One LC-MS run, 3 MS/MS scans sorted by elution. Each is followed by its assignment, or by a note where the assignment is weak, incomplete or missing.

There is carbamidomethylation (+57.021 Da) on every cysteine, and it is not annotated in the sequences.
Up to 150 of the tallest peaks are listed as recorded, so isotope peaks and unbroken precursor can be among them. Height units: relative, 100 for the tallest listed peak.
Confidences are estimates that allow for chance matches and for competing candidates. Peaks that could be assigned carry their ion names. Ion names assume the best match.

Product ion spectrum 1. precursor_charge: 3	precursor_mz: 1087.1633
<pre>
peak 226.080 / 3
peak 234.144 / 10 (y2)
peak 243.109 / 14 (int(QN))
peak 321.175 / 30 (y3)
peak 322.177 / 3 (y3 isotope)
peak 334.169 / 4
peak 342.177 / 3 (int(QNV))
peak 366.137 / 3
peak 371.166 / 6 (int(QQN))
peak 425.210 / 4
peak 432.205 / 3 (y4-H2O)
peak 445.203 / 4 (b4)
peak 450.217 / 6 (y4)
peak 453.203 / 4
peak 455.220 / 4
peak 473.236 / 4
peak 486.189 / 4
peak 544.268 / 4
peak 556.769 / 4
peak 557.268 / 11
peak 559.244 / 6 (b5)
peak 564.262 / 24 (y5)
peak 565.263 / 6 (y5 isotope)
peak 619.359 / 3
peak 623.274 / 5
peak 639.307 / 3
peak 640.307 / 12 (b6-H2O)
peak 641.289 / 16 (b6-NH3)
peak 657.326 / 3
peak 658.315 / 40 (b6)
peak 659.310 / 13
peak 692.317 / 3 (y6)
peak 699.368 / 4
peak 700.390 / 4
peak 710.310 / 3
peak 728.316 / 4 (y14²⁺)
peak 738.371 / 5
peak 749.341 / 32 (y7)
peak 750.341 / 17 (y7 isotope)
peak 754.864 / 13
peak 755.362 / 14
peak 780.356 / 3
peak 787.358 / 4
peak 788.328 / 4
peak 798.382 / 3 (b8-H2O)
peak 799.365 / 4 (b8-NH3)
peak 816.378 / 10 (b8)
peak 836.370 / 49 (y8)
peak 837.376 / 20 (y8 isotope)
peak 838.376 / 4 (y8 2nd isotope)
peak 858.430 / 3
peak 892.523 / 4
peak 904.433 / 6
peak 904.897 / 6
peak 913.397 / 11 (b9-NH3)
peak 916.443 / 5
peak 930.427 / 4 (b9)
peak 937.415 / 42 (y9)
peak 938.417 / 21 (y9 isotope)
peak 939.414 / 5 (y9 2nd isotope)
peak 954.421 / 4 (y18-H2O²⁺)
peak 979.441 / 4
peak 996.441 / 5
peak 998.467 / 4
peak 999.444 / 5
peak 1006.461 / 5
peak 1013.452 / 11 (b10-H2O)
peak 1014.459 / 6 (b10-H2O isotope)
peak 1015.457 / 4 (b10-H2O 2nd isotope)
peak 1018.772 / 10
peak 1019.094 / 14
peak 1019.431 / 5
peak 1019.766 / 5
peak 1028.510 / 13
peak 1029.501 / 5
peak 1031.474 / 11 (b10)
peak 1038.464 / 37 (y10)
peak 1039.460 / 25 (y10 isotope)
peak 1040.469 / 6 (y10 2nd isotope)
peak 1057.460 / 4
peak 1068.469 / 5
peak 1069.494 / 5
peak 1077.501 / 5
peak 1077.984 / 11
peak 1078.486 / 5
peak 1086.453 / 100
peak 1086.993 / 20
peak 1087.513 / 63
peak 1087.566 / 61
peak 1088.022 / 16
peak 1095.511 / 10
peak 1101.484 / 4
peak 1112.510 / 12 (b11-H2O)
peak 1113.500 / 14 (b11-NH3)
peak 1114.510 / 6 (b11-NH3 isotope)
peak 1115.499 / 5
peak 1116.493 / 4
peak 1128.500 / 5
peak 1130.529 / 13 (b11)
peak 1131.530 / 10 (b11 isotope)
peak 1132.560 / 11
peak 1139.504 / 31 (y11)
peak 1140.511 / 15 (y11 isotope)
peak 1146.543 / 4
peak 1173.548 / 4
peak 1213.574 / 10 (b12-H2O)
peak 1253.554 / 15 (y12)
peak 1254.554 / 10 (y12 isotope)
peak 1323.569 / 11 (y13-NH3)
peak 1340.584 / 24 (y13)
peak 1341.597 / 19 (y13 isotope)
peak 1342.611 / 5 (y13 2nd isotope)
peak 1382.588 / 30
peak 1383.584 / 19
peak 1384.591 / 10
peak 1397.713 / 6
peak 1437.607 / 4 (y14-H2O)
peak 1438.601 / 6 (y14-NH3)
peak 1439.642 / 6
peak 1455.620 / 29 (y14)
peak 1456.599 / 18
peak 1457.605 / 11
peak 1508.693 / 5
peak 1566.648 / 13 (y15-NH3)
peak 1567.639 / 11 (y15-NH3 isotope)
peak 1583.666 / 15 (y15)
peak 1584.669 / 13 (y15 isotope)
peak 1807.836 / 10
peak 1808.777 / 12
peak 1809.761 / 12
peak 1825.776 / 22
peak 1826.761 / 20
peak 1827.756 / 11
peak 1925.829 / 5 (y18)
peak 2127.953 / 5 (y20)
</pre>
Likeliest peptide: TSQQNVSANTVTTVN(deam)QQDSNTTTSGQNESSK at M+2, probability 40% or TSQQNVSANTVTTVNQQDSNTTTSGQNESSK at M+3, probability 40% or TSQQNVSANTVTTVNQ(deam)QDSNTTTSGQNESSK at M+2, probability 5%
Either deamidation, or the instrument picked a heavier isotope.

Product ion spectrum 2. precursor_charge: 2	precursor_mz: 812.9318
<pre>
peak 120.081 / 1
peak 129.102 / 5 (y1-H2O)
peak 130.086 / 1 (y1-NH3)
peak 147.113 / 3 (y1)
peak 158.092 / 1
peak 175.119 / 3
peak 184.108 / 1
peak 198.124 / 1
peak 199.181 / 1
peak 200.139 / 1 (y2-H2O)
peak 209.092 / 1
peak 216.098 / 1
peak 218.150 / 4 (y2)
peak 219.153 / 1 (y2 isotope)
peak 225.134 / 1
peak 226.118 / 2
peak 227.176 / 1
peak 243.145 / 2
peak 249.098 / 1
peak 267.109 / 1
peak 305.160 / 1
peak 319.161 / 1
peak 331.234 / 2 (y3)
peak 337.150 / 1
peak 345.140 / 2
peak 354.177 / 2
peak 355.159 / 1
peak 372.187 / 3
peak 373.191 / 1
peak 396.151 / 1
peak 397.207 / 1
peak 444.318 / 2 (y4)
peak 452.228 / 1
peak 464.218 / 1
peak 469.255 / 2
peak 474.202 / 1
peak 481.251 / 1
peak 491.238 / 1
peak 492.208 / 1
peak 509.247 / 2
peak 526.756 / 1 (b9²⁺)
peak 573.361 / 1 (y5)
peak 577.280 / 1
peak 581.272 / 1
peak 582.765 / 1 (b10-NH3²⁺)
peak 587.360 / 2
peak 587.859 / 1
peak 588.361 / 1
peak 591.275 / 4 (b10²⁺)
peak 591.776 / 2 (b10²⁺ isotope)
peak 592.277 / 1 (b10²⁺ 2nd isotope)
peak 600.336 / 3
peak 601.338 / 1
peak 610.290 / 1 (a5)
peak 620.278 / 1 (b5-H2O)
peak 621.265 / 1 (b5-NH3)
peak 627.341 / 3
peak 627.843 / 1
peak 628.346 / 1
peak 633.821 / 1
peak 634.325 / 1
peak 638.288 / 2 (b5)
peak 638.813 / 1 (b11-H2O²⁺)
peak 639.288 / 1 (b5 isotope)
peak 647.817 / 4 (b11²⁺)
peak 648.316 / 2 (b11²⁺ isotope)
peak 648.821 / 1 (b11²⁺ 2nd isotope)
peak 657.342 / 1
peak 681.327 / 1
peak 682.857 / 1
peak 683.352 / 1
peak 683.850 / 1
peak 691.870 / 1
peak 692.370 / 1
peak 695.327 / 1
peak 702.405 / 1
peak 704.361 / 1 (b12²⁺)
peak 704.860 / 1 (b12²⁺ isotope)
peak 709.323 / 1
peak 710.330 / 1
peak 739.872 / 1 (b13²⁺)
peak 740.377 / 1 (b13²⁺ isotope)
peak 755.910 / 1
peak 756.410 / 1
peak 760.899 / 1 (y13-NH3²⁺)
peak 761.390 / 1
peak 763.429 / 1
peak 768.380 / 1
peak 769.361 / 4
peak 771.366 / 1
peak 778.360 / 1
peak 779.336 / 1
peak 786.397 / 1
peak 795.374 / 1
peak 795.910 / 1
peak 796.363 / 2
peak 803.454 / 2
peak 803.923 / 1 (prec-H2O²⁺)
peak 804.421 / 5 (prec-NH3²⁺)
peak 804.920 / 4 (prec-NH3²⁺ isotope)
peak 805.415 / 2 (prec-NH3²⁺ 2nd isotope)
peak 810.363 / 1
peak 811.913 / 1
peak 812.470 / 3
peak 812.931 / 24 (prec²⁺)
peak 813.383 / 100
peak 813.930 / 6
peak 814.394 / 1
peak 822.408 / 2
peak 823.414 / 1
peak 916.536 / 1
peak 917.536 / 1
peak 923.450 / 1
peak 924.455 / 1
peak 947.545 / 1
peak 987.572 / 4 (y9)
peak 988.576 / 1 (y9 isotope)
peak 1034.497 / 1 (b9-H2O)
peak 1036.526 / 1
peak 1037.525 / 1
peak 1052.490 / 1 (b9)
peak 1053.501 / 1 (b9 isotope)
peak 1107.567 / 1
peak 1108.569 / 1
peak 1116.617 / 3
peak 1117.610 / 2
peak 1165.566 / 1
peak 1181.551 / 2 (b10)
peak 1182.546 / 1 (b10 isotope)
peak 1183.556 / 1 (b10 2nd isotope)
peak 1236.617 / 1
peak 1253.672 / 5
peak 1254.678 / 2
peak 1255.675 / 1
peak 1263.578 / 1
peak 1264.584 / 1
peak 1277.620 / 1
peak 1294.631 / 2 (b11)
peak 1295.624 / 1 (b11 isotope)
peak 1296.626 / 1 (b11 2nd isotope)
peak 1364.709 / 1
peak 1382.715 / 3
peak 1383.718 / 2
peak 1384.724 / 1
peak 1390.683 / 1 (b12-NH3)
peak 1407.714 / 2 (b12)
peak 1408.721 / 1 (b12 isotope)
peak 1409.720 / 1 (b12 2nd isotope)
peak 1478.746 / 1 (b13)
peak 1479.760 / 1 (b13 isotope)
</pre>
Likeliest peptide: SDEKRSDVIELLAK plus a sodium ion in place of a proton (+21.982 Da), site not determined, probability 40% or none of these, probability 60%

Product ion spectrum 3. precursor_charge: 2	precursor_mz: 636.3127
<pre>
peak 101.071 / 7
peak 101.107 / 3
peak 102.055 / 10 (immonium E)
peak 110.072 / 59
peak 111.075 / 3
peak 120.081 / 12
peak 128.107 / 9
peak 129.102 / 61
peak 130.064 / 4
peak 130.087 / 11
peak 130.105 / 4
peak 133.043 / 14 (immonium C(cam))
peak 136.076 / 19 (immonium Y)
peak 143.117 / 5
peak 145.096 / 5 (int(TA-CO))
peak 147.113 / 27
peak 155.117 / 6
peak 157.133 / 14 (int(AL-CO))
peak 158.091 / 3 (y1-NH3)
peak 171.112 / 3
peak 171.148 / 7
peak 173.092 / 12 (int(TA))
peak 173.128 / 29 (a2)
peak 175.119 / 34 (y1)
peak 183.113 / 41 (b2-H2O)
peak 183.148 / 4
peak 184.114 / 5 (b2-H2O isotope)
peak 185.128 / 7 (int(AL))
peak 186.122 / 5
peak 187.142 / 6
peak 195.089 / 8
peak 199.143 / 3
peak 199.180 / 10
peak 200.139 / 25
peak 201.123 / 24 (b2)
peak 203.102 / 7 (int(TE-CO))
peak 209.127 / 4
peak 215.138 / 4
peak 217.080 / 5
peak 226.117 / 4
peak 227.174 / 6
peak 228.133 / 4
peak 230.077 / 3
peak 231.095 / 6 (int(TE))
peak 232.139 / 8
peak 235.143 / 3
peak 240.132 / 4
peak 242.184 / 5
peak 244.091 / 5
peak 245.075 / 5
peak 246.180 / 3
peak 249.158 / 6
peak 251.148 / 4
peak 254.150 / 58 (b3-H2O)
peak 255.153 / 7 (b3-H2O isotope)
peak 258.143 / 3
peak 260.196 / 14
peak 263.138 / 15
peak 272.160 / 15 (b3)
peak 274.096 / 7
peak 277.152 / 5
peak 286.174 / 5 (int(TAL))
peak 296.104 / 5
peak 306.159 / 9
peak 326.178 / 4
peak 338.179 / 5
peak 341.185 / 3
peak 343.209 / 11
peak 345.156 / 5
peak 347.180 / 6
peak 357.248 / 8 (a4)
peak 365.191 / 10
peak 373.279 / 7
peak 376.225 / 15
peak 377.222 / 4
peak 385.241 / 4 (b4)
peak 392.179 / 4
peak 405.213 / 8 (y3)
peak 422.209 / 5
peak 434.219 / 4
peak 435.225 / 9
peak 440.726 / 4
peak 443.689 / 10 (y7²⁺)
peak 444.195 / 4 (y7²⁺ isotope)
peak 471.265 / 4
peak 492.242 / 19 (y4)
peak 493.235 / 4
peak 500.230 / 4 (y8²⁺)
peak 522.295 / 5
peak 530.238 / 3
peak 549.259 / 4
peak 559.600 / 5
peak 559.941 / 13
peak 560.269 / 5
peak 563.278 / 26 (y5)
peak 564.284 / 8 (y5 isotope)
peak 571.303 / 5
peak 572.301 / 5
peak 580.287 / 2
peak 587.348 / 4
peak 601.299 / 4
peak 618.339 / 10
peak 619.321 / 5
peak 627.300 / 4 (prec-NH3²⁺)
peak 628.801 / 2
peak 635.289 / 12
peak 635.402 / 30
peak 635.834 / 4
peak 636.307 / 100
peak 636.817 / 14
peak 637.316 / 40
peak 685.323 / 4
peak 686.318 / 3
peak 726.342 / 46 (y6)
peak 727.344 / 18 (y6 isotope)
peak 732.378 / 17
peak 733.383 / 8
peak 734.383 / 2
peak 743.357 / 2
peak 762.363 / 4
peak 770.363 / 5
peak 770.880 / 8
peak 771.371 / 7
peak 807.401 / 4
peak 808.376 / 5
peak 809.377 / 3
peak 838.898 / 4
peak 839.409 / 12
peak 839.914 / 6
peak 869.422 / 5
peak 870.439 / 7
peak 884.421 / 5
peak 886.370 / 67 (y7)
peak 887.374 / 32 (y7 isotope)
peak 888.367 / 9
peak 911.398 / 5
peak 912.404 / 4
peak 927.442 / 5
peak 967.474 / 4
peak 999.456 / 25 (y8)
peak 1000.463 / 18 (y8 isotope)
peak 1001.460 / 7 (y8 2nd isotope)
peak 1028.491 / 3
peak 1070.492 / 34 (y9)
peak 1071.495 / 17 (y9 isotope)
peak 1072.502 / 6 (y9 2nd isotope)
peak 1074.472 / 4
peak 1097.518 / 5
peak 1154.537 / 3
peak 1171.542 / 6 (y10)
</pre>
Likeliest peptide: VTALCYASTER at M+1, probability 99%
Mods: only the fixed ones; Intensity explained: 42%; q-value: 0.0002; Protein's organism: Nasonia vitripennis

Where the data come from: This sample is of Nasonia vitripennis origin. The protease used was trypsin. Mass spectrometer: Q Exactive HF.